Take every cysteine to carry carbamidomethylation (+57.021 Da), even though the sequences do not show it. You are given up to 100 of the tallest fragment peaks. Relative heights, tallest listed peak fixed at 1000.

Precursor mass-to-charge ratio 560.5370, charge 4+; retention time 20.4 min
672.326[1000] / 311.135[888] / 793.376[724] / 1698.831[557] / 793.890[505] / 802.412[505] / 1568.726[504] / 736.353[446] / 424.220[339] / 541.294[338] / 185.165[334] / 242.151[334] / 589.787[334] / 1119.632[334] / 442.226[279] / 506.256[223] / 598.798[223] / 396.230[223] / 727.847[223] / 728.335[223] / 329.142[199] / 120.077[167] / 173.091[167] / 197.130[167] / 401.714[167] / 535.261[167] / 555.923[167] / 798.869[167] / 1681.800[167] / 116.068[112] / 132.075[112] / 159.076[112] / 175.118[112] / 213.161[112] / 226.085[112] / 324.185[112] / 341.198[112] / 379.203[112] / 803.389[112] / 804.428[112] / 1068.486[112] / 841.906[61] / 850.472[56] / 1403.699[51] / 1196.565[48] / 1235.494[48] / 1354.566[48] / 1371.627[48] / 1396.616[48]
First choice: EAQLVLNQFQEHPESWKR, 99%
Calculated mass: 2238.1182 Da
Bond coverage: 9 of 17
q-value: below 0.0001
Stretches of unproven order: E1-Q3, Q10-H12, P13-K17
Fragment ions: 175.12 -> y1 +R; 802.41 -> y6; 401.71 -> y6^2+; 1196.57 -> y9 +QEH; 598.80 -> y9^2+; 672.33 -> y10^2+ +F; 736.35 -> y11^2+ +Q; 793.38 -> y12^2+ +N; 1698.83 -> y13 +L; 329.14 -> b3 +EAQ; 442.23 -> b4 +L; 541.29 -> b5 +V; 589.79 -> y9-H2O^2+; 727.85 -> y11-NH3^2+; 1568.73 -> y12-NH3; 1681.80 -> y13-NH3; 311.14 -> b3-H2O; 424.22 -> b4-H2O; 173.09 -> a2; 185.17 -> LV-CO internal; 213.16 -> LV internal; 242.15 -> QL internal

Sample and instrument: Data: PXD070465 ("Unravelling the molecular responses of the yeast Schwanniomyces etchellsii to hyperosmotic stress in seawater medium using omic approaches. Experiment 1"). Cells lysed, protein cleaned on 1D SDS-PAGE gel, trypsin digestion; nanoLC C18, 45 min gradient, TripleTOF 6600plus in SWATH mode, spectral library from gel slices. Sample conditions: organism: Schwanniomyces etchellsii; strain: CECT 11406; material: yeast cells. Peptides were generated by digestion with trypsin. The peptides were measured on TripleTOF 6600+.